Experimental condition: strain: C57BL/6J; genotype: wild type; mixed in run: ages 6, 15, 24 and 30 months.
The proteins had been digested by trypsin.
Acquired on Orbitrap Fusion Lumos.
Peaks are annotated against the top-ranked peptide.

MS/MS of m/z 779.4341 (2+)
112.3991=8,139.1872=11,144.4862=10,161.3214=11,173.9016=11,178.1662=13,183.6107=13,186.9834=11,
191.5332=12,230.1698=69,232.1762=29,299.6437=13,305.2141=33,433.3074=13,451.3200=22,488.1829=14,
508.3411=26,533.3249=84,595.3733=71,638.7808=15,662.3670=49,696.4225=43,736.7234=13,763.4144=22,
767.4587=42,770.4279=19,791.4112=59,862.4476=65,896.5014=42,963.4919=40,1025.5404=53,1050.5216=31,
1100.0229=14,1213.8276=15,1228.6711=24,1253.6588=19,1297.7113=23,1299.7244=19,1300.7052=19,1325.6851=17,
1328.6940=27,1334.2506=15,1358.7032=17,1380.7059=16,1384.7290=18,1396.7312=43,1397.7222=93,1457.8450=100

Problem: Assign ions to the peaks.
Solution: 451.3200 -> y1 +K(+304.21), 508.3411 -> y2 +G, 595.3733 -> y3 +S, 696.4225 -> y4 +T, 767.4587 -> y5 +A, 896.5014 -> y6 +E, 1025.5404 -> y7 +E, 533.3249 -> b1 +(+304.21)-K(+100.02), 662.3670 -> b2 +E, 791.4112 -> b3 +E, 862.4476 -> b4 +A, 963.4919 -> b5 +T, 1050.5216 -> b6 +S, 433.3074 -> y1-18, 763.4144 -> a3, 770.4279 -> precursor-18(2+), 305.2141 -> intact tag

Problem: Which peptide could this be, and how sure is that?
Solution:
1) (+304.21)-K(+100.02)EEATSGK(+304.21): 90%

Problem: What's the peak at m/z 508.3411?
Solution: That peak, m/z 508.3411, is y2: the last 2 residues (GK), charge 1+.

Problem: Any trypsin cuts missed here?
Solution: Missed sites: 0.

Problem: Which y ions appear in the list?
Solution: y1, y2, y3, y4, y5, y6 and y7.

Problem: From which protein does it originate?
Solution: Myosin-2 (Myh2, G3UW82), residues 207 to 214 (not unique: other genes encoding it, 2).